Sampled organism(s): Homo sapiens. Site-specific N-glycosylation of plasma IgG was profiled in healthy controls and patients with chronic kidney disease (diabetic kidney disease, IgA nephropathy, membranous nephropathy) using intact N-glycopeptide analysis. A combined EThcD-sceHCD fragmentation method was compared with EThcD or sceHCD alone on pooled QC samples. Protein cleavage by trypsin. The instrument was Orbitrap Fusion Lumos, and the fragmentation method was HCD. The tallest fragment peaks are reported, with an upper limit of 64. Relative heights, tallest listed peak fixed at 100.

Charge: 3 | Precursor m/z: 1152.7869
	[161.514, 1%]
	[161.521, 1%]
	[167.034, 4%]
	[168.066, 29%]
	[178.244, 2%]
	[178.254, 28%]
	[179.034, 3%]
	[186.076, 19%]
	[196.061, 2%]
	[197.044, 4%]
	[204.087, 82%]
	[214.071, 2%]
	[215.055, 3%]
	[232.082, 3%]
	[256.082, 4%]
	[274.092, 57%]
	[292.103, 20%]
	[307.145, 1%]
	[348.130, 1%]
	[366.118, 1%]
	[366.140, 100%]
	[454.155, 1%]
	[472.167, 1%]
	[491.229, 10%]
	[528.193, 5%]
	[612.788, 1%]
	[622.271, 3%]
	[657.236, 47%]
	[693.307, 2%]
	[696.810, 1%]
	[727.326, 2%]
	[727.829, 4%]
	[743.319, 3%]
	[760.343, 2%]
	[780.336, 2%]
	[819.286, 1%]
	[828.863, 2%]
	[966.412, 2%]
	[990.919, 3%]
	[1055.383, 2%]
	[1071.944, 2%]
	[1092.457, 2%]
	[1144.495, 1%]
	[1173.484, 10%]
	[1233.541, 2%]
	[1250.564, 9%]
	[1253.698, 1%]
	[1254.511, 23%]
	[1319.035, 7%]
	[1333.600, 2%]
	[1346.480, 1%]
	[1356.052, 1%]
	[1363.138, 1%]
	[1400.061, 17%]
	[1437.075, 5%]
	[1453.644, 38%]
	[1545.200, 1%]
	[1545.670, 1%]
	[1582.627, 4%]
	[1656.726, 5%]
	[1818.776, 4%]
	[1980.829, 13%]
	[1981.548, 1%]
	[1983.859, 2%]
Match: LGN(+2204.77)WSAMPSC(+57.02)K with an M+1 precursor
Match confidence: 0.90
PTMs: an N-glycan of composition HexNAc4Hex5NeuAc2 on N3 and carbamidomethylation on C10
Elemental formula: C137H219N21O77S2
Monoisotopic mass: 3454.3308 Da
Explained intensity: 75%
Cleavages seen: 6 of 10
Protein match: Beta-2-glycoprotein 1 (APOH, P02749)
Taxon: Homo sapiens
Observed mass: 3455.339 Da (M+1 peak)
Order not fixed by the main ion series: L1-N3, P8-S9, C10-K11
Annotation: 366.14 [ox HexHexNAc], 204.09 [ox HexNAc], 274.09 [ox NeuAc-H2O], 657.24 [ox HexHexNAcNeuAc], 1453.64 [Y1], 168.07 [ox HexNAc-2H2O], 292.10 [ox NeuAc], 186.08 [ox HexNAc-H2O], 1980.83 [Y4], 491.23 [y(4)], 1250.56 [Y0], 528.19 [ox Hex2HexNAc], 1656.73 [Y2], 1818.78 [Y3], 727.83 [Y1(2+) 13C], 743.32 [b(7)-NH3], 622.27 [y(5)], 990.92 [Y4(2+)], 693.31 [y(6)], 727.33 [Y1(2+)], 780.34 [y(7)], 828.86 [Y2(2+)], 1071.94 [Y5(2+)], 760.34 [b(7)], 966.41 [y(8)], 307.15 [y(2)]